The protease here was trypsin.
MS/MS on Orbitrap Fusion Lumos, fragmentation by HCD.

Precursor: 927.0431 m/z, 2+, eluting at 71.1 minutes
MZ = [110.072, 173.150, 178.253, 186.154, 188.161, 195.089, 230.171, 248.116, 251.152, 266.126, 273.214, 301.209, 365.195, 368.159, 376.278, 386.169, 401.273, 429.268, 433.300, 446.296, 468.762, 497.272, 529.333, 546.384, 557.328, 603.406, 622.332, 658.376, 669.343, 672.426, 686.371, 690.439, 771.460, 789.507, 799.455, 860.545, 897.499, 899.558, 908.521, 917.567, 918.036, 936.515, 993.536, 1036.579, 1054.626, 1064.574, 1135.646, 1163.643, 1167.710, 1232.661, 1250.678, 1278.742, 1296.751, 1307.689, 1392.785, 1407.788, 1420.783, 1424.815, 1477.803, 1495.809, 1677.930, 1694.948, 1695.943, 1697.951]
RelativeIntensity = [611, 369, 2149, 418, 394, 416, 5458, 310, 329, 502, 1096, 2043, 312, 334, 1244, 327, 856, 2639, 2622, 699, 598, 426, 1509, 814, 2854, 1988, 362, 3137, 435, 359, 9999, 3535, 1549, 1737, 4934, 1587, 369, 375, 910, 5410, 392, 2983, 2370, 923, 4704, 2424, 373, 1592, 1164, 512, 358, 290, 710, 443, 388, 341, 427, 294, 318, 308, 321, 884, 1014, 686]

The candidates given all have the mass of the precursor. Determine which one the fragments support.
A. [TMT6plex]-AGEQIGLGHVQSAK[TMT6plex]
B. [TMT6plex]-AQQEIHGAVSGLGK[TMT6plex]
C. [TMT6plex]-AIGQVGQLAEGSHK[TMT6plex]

B fits best. Matches (b and y ions) = 3 for A, 26 for B and 3 for C.

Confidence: 0.99
Peak annotations: 110.072 imm(H) | 195.089 int HG | 230.171 cleaved tag | 251.152 int IH | 266.126 int HGA | 273.214 a1 | 301.209 b1 | 365.195 int HGAV | 368.159 int QQE-18 | 376.278 y1 | 386.169 int QQE | 401.273 a2 | 429.268 b2 | 433.300 y2 | 497.272 b7^2 | 529.333 a3 | 546.384 y3 | 557.328 b3 | 603.406 y4 | 658.376 a4 | 669.343 b4-17 | 672.426 y5-18 | 686.371 b4 | 690.439 y5 | 771.460 a5 | 789.507 y6 | 799.455 b5 | 860.545 y7 | 899.558 y8-18 | 908.521 a6 | 917.567 y8 | 918.036 p-18^2 | 936.515 b6 | 993.536 b7 | 1036.579 a8 | 1054.626 y9 | 1064.574 b8 | 1135.646 a9 | 1163.643 b9 | 1167.710 y10 | 1232.661 b10-18 | 1250.678 b10 | 1278.742 y11-18 | 1296.751 y11 | 1307.689 b11 | 1392.785 a12 | 1407.788 y12-17 | 1420.783 b12 | 1424.815 y12 | 1477.803 b13